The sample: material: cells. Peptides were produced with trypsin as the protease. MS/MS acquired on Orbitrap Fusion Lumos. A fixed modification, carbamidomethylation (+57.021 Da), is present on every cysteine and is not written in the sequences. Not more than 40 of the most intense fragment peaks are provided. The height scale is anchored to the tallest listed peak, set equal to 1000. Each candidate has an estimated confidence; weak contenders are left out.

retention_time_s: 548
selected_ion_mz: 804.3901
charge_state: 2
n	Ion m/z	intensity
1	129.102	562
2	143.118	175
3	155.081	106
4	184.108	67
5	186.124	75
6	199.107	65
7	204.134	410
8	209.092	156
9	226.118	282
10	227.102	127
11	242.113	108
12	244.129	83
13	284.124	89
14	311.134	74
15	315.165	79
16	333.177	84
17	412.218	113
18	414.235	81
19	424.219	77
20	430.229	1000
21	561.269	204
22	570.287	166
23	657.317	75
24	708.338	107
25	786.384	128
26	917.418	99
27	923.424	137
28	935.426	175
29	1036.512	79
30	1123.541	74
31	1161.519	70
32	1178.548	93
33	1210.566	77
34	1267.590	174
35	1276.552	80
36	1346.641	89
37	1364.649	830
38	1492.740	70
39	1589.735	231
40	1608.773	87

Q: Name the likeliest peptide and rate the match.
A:
- DKPGSSLQSFMPEGK (prob. 0.99)

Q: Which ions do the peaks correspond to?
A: 129.102 is y1-H2O | 155.081 is internal PG | 186.124 is y2-H2O | 204.134 is y2 | 226.118 is b2-H2O | 227.102 is b2-NH3 | 242.113 is internal PGS | 244.129 is b2 | 284.124 is internal PEG | 315.165 is y3-H2O | 333.177 is y3 | 412.218 is y4-H2O | 430.229 is y4 | 561.269 is y5 | 570.287 is internal PGSSLQ | 708.338 is y6 | 923.424 is y8 | 1036.512 is y9 | 1123.541 is y10 | 1161.519 is b11-NH3 | 1178.548 is b11 | 1210.566 is y11 | 1267.590 is y12 | 1346.641 is y13-H2O | 1364.649 is y13 | 1492.740 is y14

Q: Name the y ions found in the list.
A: y2, y3, y4, y5, y6, y8, y9, y10, y11, y12, y13 and y14.

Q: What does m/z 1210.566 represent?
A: That peak, m/z 1210.566, is y11: the last 11 residues (SSLQSFMPEGK), charge 1+.